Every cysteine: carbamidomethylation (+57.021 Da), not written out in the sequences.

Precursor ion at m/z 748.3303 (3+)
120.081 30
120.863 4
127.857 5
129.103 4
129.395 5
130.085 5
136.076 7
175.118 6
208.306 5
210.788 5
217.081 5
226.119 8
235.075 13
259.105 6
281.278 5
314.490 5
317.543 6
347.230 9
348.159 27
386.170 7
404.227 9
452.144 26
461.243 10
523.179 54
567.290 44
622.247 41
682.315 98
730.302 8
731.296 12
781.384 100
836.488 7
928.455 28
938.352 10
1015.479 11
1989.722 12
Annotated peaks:
175.118  y1
404.227  y3
567.290  y4
682.315  y5
781.384  y6
928.455  y7
1015.479  y8
235.075  b2
348.159  b3
461.243  b4
217.081  internal-TD
120.081  immonium F
136.076  immonium Y
Putative peptide: M(ox)SLIGSYDETDSFVDYQTR
Estimated probability: 99%
Formula: C96H143N23O37S; Theoretical neutral mass: 2241.9736 Da; Explained intensity: 61%; Backbone bonds with an ion: 10 of 18; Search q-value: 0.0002; Species: Trichoplusia ni; Order not fixed by the main ion series: M1-S2, G5-D11, Q17-T18

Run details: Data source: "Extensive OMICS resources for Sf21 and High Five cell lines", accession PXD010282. The study covers Spodoptera frugiperda and Trichoplusia ni. Experimental condition: strain: High Five; material: cells; extract: tryptic peptides, high pH reversed-phase prefractionated; method: MaxQuant Andromeda peak list, HCD FTMS. Proteins were subjected to digestion with trypsin. Fragments with a clear isotope pattern were recalculated as singly charged ions.